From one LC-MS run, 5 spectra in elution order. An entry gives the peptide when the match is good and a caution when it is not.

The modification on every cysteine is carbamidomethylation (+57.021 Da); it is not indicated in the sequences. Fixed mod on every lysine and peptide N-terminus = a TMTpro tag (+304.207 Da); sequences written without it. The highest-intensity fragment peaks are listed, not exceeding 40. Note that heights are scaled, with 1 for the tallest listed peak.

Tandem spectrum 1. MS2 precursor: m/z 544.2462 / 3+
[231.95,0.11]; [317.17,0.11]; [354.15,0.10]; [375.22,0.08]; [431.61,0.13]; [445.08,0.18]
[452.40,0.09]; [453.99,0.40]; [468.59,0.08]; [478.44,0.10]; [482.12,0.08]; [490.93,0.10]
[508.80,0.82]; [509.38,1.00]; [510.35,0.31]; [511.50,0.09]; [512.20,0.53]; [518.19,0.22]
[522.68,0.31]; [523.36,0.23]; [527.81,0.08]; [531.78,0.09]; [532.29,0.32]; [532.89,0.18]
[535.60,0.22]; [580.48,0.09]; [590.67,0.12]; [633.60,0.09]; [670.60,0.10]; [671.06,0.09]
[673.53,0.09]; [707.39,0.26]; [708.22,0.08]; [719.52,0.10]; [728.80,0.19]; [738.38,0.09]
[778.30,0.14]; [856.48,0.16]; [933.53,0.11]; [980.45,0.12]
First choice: unassigned

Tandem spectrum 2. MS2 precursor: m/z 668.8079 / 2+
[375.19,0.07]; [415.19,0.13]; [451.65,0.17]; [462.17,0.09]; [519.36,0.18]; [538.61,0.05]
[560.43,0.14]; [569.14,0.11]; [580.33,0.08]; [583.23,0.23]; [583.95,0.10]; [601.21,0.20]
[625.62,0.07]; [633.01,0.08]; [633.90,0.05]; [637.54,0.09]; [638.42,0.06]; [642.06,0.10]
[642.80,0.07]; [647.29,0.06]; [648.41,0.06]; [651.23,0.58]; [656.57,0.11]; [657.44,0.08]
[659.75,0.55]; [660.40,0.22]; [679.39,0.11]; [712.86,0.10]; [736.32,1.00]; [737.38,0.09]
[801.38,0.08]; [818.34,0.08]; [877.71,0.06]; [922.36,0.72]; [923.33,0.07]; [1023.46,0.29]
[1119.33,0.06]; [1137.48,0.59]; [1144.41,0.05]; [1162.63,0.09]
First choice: no peptide assigned

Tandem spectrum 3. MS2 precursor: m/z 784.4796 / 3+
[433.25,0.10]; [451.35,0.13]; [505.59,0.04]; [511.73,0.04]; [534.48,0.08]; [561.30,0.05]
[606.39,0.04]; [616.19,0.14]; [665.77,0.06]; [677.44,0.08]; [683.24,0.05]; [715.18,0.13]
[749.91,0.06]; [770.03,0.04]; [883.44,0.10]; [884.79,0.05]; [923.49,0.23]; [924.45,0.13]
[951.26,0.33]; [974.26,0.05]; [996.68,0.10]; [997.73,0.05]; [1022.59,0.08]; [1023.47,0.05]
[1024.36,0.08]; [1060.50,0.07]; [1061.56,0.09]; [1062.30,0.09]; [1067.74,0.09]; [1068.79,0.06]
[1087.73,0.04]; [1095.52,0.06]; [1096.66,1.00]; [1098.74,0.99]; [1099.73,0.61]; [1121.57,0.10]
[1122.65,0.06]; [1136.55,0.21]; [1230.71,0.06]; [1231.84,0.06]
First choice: no confident match

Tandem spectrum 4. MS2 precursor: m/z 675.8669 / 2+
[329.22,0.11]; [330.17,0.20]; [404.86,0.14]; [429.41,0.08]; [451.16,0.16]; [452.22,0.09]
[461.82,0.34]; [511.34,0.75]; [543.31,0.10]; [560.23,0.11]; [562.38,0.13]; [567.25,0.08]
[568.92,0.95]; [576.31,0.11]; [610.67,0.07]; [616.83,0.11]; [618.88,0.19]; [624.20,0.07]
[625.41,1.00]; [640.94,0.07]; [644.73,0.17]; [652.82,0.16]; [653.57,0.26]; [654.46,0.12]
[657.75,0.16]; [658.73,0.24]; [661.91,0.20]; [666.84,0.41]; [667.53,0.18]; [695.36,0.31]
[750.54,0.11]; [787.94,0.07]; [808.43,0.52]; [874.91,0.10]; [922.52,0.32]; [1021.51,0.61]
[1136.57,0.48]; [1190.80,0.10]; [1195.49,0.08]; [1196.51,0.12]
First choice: unknown

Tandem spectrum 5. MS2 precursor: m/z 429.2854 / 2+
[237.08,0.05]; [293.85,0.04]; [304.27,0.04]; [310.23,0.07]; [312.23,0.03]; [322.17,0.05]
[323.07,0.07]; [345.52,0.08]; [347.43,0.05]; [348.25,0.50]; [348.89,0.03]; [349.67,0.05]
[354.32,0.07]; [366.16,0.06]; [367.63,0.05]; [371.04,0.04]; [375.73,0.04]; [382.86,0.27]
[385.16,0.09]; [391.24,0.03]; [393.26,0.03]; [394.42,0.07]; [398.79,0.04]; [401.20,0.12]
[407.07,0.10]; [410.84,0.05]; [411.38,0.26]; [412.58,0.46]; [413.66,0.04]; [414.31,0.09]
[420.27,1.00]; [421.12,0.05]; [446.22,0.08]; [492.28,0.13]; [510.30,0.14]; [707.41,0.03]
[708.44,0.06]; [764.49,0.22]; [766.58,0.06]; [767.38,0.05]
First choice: none found

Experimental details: Species: Mus musculus. Proteomics part of a multi-omics study of retinal aging across nine genetically diverse mouse strains (C57BL/6J, 129S1/SvImJ, NZO/HlLtJ, WSB/EiJ, CAST/EiJ, PWK/PhJ, NOD/ShiLtJ, A/J, BALB/cJ) at 4, 12 and 18+ months in both sexes. Retinal samples were randomized into TMTpro 16-plex multiplexes with a pooled carrier channel, so each run mixes strains and ages. Sample details: material: retina; mixed conditions: nine mouse strains at 4, 12 and 18 months, both sexes, plus pooled carrier channel. Protein digestion was performed with trypsin. Fragmentation was carried out by CID, with Orbitrap Eclipse as the instrument. Fragment masses are of low resolution, good to about 0.5 m/z.